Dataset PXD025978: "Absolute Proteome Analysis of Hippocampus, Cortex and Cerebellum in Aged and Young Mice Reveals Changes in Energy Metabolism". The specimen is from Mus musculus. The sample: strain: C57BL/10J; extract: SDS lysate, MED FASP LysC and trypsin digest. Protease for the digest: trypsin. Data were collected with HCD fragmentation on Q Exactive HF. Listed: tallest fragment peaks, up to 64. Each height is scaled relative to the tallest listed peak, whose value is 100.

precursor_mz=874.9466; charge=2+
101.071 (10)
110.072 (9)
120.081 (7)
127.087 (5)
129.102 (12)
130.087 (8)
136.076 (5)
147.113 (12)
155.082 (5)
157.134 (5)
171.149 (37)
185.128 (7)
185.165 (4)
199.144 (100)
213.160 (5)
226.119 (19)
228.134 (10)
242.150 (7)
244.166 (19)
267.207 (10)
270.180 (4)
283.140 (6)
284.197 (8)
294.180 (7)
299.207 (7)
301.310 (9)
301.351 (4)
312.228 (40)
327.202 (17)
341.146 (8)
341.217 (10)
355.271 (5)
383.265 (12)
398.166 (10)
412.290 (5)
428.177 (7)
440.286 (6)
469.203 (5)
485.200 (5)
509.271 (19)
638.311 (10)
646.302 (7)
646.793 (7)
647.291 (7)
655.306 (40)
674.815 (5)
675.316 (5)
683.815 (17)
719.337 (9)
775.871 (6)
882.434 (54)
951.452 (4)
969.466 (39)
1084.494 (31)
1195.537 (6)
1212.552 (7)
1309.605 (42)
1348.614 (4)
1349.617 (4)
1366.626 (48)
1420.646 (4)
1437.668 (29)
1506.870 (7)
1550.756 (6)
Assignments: 147.113 y1 +K | 294.180 y2 +F | 509.271 y5 +GGT | 638.311 y6 +E | 882.434 y8 +PF | 969.466 y9 +S | 1084.494 y10 +D | 1212.552 y11 +Q | 1309.605 y12 +P | 655.306 y12(2+) | 1366.626 y13 +G | 683.815 y13(2+) | 1437.668 y14 +A | 719.337 y14(2+) | 1550.756 y15 +I | 775.871 y15(2+) | 199.144 b2 +VV | 312.228 b3 +I | 383.265 b4 +A | 440.286 b5 +G | 129.102 y1-H2O | 130.087 y1-NH3 | 951.452 y9-H2O | 646.302 y12-H2O(2+) | 646.793 y12-NH3(2+) | 1348.614 y13-H2O | 674.815 y13-H2O(2+) | 1420.646 y14-NH3 | 171.149 a2 | 355.271 a4 | 412.290 a5 | 127.087 int(GP-CO) | 155.082 int(GP) | 157.134 int(IA-CO) | 185.128 int(IA) | 185.165 int(VI-CO) | 213.160 int(VI) | 226.119 int(PQ) | 242.150 int(IAG) | 283.140 int(GPQ) | 284.197 int(VIA) | 341.146 int(PQD) | 341.217 int(VIAG) | 398.166 int(GPQD) | 428.177 int(PQDS) | 101.071 immonium Q | 120.081 immonium F | 647.291 y12-NH3(2+) 13C | 675.316 y13-H2O(2+) 13C | 1349.617 y13-H2O 13C
ID: VVIAGPQDSPFEGGTFK
Match probability: 0.99
Monoisotopic mass: 1747.8781 Da; Explained intensity: 87%; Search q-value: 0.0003; Source protein: Ubiquitin-conjugating enzyme E2 N (Ube2n, P61089); Protein positions: 37-53; Protein's organism: Mus musculus; Precursor neutral mass: 1747.879 Da; Specificity: one end was not made by the enzyme